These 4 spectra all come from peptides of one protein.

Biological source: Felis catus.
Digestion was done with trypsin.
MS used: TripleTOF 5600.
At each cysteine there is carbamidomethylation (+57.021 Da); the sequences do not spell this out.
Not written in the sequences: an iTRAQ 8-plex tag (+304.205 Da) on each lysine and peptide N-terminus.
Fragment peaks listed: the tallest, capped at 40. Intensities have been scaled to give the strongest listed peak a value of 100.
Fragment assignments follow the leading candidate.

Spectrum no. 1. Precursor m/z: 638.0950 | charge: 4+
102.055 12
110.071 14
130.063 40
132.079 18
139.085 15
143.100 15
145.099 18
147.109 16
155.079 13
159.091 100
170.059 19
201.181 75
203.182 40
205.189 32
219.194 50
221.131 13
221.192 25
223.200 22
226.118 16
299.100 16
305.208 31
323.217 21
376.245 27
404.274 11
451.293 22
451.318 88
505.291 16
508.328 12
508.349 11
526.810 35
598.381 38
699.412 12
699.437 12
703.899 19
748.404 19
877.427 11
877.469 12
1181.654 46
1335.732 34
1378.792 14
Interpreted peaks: 451.32 y1, 598.38 y2, 699.44 y3, 376.25 b1, 505.29 b2, 526.81 b4(2+), 1181.65 b5, 1335.73 b7, 703.90 b8(2+), 226.12 int. PGA, 102.06 immonium E, 159.09 immonium W
Possible identities:
  AEKDEPGAWEETFK [almost certain, 99%]

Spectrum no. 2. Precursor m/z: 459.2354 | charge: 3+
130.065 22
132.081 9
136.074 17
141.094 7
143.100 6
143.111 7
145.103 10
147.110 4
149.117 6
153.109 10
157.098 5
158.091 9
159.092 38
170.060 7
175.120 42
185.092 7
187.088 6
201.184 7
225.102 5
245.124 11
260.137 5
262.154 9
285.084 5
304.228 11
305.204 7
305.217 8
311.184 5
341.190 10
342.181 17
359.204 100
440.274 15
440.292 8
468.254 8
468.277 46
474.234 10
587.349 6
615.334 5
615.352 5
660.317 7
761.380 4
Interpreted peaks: 175.12 y1, 262.15 y2, 359.20 y3, 474.23 y4, 660.32 y5, 468.28 b1, 615.35 b2, 158.09 y1-NH3, 245.12 y2-NH3, 341.19 y3-H2O, 342.18 y3-NH3, 440.27 a1, 587.35 a2, 157.10 int. PS-CO, 185.09 int. PS, 136.07 immonium Y, 159.09 immonium W, 305.22 tag ion
Possible identities:
  YFTWDPSR [almost certain, 99%]

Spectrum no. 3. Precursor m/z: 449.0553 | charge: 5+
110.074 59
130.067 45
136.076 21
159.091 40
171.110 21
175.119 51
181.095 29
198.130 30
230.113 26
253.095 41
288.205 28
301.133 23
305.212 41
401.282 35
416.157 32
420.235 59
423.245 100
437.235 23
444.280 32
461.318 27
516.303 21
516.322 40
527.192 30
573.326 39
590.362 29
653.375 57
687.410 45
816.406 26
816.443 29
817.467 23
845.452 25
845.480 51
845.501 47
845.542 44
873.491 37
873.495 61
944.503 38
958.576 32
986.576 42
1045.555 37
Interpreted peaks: 175.12 y1, 288.21 y2, 401.28 y3, 516.32 y4, 653.38 y5, 816.44 y6, 944.50 y7, 1045.56 y8, 461.32 b1, 590.36 b2, 687.41 b3, 873.49 b4, 986.58 b5, 817.47 y13-H2O(2+), 573.33 b2-NH3, 845.50 a4, 230.11 int. TQ, 253.10 int. HD, 301.13 int. YH, 416.16 int. YHD, 110.07 immonium H, 136.08 immonium Y, 159.09 immonium W
Possible identities:
  REPWLLPTQYHDIIR [almost certain, 99%]

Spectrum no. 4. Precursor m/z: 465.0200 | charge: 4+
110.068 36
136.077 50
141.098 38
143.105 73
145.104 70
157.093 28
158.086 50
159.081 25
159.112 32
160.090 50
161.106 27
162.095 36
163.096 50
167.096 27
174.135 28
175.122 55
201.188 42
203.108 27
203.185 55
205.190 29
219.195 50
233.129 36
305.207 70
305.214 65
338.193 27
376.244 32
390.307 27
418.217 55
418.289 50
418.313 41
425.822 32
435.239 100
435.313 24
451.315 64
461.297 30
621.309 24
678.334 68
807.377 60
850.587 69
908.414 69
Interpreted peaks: 175.12 y1, 435.24 y3, 621.31 y5, 678.33 y6, 807.38 y7, 908.41 y8, 418.29 b1, 850.59 b2, 418.22 y3-NH3, 390.31 a1, 136.08 immonium Y, 305.21 tag ion
Possible identities:
  LKVTEGGEPYR [almost certain, 99%]

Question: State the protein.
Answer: Glucosidase II alpha subunit (GANAB, A0ABI8ARR4).

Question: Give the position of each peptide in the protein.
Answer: AEKDEPGAWEETFK (218-231), LKVTEGGEPYR (268-278), YFTWDPSR (438-445), REPWLLPTQYHDIIR (684-698).

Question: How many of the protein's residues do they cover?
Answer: The peptides include 48 of the 944 residues of the protein (5%).